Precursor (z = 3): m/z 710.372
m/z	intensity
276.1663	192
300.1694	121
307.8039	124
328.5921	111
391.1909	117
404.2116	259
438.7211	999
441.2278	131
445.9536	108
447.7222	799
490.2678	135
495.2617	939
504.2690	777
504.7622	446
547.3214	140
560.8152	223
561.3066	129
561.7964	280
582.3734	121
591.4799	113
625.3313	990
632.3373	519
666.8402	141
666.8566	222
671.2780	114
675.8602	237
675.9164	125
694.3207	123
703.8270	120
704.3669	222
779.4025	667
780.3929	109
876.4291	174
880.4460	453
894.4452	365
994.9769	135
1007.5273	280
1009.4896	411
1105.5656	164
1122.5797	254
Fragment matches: 276.1663 = y2 +TR; 391.1909 = y3 +D; 504.2690 = y4 +L; 632.3373 = y5 +Q; 779.4025 = y6 +F; 880.4460 = y7 +T; 1009.4896 = y8 +E; 1122.5797 = y9 +L; 561.7964 = y9(2+); 694.3207 = b5; 404.2116 = b6(2+) +L; 894.4452 = b7 +S; 447.7222 = b7(2+); 1007.5273 = b8 +L; 560.8152 = b9(2+) +L; 625.3313 = b10(2+) +E; 675.8602 = b11(2+) +T; 1105.5656 = y9-17; 876.4291 = b7-18; 438.7211 = b7-18(2+); 495.2617 = b8-18(2+); 666.8566 = b11-18(2+); 704.3669 = precursor-18(3+); 490.2678 = internal TFQL
Sequences that fit:
1. H(cam)REDVLSLLETFQLDTR (35%)
2. (cam)-HREDVLSLLETFQLDTR (10%)
3. HRE(cam)DVLSLLETFQLDTR (10%)
4. HRED(cam)VLSLLETFQLDTR (5%)
Observed mass: 2128.094 Da

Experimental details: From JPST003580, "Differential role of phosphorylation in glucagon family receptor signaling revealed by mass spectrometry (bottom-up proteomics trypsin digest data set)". Sample: Homo sapiens. Sample details: strain: FreeStyle 293-F; material: cells; treatment: GIP (1-42); dose: 1 µM; time: 10 min. Proteolysis: trypsin.